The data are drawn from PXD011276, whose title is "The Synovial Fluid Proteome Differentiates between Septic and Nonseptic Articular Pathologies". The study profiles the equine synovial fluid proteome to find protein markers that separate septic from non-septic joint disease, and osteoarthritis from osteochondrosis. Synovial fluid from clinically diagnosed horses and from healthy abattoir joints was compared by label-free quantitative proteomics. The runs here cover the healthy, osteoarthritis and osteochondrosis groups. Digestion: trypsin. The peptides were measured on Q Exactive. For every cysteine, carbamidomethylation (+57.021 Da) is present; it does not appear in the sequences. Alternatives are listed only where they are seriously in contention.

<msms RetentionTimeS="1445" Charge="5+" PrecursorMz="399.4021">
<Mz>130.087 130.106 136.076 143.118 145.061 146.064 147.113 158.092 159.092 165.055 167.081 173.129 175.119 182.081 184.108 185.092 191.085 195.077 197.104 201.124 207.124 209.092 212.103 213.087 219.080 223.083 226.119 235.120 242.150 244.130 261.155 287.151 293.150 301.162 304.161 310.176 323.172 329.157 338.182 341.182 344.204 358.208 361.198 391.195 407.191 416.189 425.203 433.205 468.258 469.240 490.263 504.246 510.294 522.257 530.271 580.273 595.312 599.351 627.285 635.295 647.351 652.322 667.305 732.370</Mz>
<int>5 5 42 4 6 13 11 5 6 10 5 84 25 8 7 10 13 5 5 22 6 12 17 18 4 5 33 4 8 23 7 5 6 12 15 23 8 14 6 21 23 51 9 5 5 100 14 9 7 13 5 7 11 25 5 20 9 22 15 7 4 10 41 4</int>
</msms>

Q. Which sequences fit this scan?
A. SGRDPNHFRPHGLPDKY
ID confidence: very strong
Could also be: none found

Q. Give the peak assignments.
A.
182.081	y1
310.176	y2
425.203	y3
522.257	y4
145.061	b2
301.162	b3
416.189	b4
627.285	b6
293.150	y2-17
407.191	y3-18
504.246	y4-18
329.157	internal-GRD
341.182	internal-PDK
136.076	imm Y

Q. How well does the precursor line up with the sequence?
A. By calculation the m/z is 399.4016, which means an error of +1.3 ppm.